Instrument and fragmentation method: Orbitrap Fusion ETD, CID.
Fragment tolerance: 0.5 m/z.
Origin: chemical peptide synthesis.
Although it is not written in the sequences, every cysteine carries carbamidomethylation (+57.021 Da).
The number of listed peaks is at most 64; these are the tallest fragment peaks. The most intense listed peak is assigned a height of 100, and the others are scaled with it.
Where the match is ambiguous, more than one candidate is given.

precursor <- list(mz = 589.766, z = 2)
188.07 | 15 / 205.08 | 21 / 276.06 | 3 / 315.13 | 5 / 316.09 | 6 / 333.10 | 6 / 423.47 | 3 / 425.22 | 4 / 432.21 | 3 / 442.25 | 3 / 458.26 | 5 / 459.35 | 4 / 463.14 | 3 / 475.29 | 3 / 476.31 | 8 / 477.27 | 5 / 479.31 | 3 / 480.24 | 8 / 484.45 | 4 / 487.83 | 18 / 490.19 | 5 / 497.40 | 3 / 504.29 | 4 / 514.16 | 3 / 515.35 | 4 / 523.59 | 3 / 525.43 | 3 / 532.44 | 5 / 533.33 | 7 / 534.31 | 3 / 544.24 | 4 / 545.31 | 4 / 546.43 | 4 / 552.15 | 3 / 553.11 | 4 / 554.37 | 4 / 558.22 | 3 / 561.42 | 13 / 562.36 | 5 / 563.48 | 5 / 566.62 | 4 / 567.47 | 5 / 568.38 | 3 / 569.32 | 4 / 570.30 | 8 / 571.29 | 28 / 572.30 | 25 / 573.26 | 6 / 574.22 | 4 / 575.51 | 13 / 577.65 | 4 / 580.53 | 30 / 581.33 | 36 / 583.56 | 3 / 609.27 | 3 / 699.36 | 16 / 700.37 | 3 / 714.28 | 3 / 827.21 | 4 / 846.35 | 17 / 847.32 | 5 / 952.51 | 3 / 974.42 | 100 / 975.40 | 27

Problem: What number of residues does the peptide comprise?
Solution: It has 9 residues.

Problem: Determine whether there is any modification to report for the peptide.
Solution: No modification to report.

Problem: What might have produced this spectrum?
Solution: DIHGFEFQW (prob. 99%)

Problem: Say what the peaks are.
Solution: 205.08 [y1]; 333.10 [y2]; 480.24 [y3]; 609.27 [y4]; 570.30 [b5]; 699.36 [b6]; 846.35 [b7]; 974.42 [b8]; 487.83 [b8++]; 188.07 [y1-NH3]; 315.13 [y2-H2O]; 316.09 [y2-NH3]; 463.14 [y3-NH3]; 552.15 [b5-H2O]; 580.53 [precursor-H2O++]; 700.37 [b6 isotope]; 847.32 [b7 isotope]; 975.40 [b8 isotope]